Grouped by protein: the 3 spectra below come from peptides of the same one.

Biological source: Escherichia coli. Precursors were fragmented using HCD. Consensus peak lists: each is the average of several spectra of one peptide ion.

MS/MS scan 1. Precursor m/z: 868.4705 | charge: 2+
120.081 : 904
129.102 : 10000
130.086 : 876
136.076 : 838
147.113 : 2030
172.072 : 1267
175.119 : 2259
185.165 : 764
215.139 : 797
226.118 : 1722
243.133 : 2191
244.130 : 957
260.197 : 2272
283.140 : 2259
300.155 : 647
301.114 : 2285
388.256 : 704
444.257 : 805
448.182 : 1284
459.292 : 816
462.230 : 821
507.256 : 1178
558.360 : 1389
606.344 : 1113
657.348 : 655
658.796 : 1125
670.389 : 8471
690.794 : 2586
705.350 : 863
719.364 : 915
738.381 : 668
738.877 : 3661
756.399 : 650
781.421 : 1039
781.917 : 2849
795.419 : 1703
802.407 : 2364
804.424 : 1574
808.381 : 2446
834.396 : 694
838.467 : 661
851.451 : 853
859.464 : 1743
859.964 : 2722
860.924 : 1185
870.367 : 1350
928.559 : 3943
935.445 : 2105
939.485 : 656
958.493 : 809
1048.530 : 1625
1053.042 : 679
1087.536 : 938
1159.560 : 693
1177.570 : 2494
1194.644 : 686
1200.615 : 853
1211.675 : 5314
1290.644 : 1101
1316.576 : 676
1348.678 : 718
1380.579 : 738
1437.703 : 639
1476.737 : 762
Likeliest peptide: Q[Gln->pyro-Glu]LGDKPADVRDVAQLK
How sure: 0.99
Assignments:
120.081 : 904 <n/a>
129.102 : 10000 <y1-H2O>
130.086 : 876 <y1-NH3>
136.076 : 838 <n/a>
147.113 : 2030 <y1>
172.072 : 1267 <n/a>
175.119 : 2259 <n/a>
185.165 : 764 <n/a>
215.139 : 797 <n/a>
226.118 : 1722 <n/a>
243.133 : 2191 <n/a>
244.130 : 957 <internal DK>
260.197 : 2272 <y2>
283.140 : 2259 <n/a>
300.155 : 647 <n/a>
301.114 : 2285 <n/a>
388.256 : 704 <y3>
444.257 : 805 <n/a>
448.182 : 1284 <n/a>
459.292 : 816 <y4>
462.230 : 821 <n/a>
507.256 : 1178 <b5-H2O>
558.360 : 1389 <y5>
606.344 : 1113 <y11²⁺>
657.348 : 655 <n/a>
658.796 : 1125 <n/a>
670.389 : 8471 <y12²⁺>
690.794 : 2586 <n/a>
705.350 : 863 <n/a>
719.364 : 915 <n/a>
738.381 : 668 <n/a>
738.877 : 3661 <b14²⁺>
756.399 : 650 <n/a>
781.421 : 1039 <n/a>
781.917 : 2849 <n/a>
795.419 : 1703 <b15²⁺>
802.407 : 2364 <n/a>
804.424 : 1574 <n/a>
808.381 : 2446 <b8>
834.396 : 694 <n/a>
838.467 : 661 <n/a>
851.451 : 853 <n/a>
859.464 : 1743 <p-H2O²⁺>
859.964 : 2722 <p-NH3²⁺>
860.924 : 1185 <n/a>
870.367 : 1350 <n/a>
928.559 : 3943 <y8>
935.445 : 2105 <n/a>
939.485 : 656 <n/a>
958.493 : 809 <n/a>
1048.530 : 1625 <n/a>
1053.042 : 679 <n/a>
1087.536 : 938 <n/a>
1159.560 : 693 <n/a>
1177.570 : 2494 <n/a>
1194.644 : 686 <y11-NH3>
1200.615 : 853 <n/a>
1211.675 : 5314 <y11>
1290.644 : 1101 <n/a>
1316.576 : 676 <n/a>
1348.678 : 718 <b13>
1380.579 : 738 <n/a>
1437.703 : 639 <n/a>
1476.737 : 762 <b14>

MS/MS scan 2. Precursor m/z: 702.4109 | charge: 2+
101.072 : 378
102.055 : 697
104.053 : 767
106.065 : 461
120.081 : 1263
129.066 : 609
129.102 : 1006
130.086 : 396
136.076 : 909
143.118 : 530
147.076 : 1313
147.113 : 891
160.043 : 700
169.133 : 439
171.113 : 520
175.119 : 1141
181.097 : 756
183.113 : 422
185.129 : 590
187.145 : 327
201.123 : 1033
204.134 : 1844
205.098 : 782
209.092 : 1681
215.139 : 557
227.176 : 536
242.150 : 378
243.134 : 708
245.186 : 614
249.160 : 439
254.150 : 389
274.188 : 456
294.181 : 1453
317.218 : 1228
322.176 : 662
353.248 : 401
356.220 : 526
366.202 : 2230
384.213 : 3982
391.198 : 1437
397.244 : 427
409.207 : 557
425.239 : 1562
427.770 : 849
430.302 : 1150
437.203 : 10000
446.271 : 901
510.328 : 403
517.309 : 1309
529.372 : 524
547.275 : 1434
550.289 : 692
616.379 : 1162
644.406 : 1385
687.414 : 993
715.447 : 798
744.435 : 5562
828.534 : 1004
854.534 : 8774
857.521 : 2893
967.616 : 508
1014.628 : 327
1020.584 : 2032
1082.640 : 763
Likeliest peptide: Q[Gln->pyro-Glu]PIDLPLDVLLGK
How sure: 0.99
Assignments:
101.072 : 378 <n/a>
102.055 : 697 <n/a>
104.053 : 767 <n/a>
106.065 : 461 <n/a>
120.081 : 1263 <n/a>
129.066 : 609 <n/a>
129.102 : 1006 <y1-H2O>
130.086 : 396 <y1-NH3>
136.076 : 909 <n/a>
143.118 : 530 <internal LG-CO>
147.076 : 1313 <n/a>
147.113 : 891 <y1>
160.043 : 700 <n/a>
169.133 : 439 <n/a>
171.113 : 520 <internal LG>
175.119 : 1141 <n/a>
181.097 : 756 <a2>
183.113 : 422 <n/a>
185.129 : 590 <n/a>
187.145 : 327 <n/a>
201.123 : 1033 <n/a>
204.134 : 1844 <y2>
205.098 : 782 <n/a>
209.092 : 1681 <b2>
215.139 : 557 <n/a>
227.176 : 536 <internal LL>
242.150 : 378 <n/a>
243.134 : 708 <n/a>
245.186 : 614 <n/a>
249.160 : 439 <n/a>
254.150 : 389 <n/a>
274.188 : 456 <n/a>
294.181 : 1453 <a3>
317.218 : 1228 <y3>
322.176 : 662 <b3>
353.248 : 401 <n/a>
356.220 : 526 <n/a>
366.202 : 2230 <n/a>
384.213 : 3982 <n/a>
391.198 : 1437 <n/a>
397.244 : 427 <n/a>
409.207 : 557 <a4>
425.239 : 1562 <internal PLDV>
427.770 : 849 <y8²⁺>
430.302 : 1150 <y4>
437.203 : 10000 <b4>
446.271 : 901 <n/a>
510.328 : 403 <n/a>
517.309 : 1309 <n/a>
529.372 : 524 <y5>
547.275 : 1434 <n/a>
550.289 : 692 <b5>
616.379 : 1162 <n/a>
644.406 : 1385 <n/a>
687.414 : 993 <n/a>
715.447 : 798 <n/a>
744.435 : 5562 <n/a>
828.534 : 1004 <n/a>
854.534 : 8774 <y8>
857.521 : 2893 <n/a>
967.616 : 508 <y9>
1014.628 : 327 <n/a>
1020.584 : 2032 <n/a>
1082.640 : 763 <y10>

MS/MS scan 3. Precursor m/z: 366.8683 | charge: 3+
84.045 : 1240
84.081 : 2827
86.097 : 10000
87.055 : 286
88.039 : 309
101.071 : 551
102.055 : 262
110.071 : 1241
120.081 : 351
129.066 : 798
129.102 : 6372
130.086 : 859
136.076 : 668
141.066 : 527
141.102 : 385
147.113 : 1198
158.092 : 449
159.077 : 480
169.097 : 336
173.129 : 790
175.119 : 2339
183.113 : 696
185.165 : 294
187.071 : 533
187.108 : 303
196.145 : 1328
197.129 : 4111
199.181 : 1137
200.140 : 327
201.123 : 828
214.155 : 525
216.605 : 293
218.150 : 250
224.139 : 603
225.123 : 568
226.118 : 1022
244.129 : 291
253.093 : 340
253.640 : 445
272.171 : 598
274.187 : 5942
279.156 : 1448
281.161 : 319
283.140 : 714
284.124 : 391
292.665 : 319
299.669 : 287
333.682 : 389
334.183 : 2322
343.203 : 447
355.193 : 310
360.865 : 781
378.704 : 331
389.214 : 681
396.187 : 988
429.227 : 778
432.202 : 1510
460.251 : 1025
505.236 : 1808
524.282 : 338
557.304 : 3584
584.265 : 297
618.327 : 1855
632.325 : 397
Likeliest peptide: QLGDKPADVR
How sure: 0.99
Assignments:
84.045 : 1240 <immonium Q-NH3>
84.081 : 2827 <immonium K-NH3>
86.097 : 10000 <immonium L/I>
87.055 : 286 <n/a>
88.039 : 309 <immonium D>
101.071 : 551 <a1>
102.055 : 262 <n/a>
110.071 : 1241 <n/a>
120.081 : 351 <n/a>
129.066 : 798 <n/a>
129.102 : 6372 <n/a>
130.086 : 859 <n/a>
136.076 : 668 <n/a>
141.066 : 527 <n/a>
141.102 : 385 <internal PA-CO>
147.113 : 1198 <n/a>
158.092 : 449 <y1-NH3>
159.077 : 480 <internal AD-CO>
169.097 : 336 <internal PA>
173.129 : 790 <n/a>
175.119 : 2339 <y1>
183.113 : 696 <n/a>
185.165 : 294 <n/a>
187.071 : 533 <internal AD>
187.108 : 303 <n/a>
196.145 : 1328 <n/a>
197.129 : 4111 <n/a>
199.181 : 1137 <n/a>
200.140 : 327 <n/a>
201.123 : 828 <n/a>
214.155 : 525 <a2>
216.605 : 293 <n/a>
218.150 : 250 <n/a>
224.139 : 603 <b2-H2O>
225.123 : 568 <b2-NH3>
226.118 : 1022 <n/a>
244.129 : 291 <internal DK>
253.093 : 340 <n/a>
253.640 : 445 <n/a>
272.171 : 598 <n/a>
274.187 : 5942 <y2>
279.156 : 1448 <y5²⁺>
281.161 : 319 <b3-H2O>
283.140 : 714 <n/a>
284.124 : 391 <internal PAD>
292.665 : 319 <n/a>
299.669 : 287 <n/a>
333.682 : 389 <n/a>
334.183 : 2322 <n/a>
343.203 : 447 <y6²⁺>
355.193 : 310 <n/a>
360.865 : 781 <p-H2O³⁺>
378.704 : 331 <n/a>
389.214 : 681 <y3>
396.187 : 988 <b4-H2O>
429.227 : 778 <y8²⁺>
432.202 : 1510 <n/a>
460.251 : 1025 <y4>
505.236 : 1808 <n/a>
524.282 : 338 <b5-H2O>
557.304 : 3584 <y5>
584.265 : 297 <n/a>
618.327 : 1855 <n/a>
632.325 : 397 <n/a>

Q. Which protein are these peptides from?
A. Phosphoribosylformylglycinamidine synthase (purL, P15254).

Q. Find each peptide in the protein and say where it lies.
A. QPIDLPLDVLLGK (596-608), QLGDKPADVR (849-858), QLGDKPADVRDVAQLK (849-864).

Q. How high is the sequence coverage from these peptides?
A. Coverage: 29 of 1295 residues, 2%.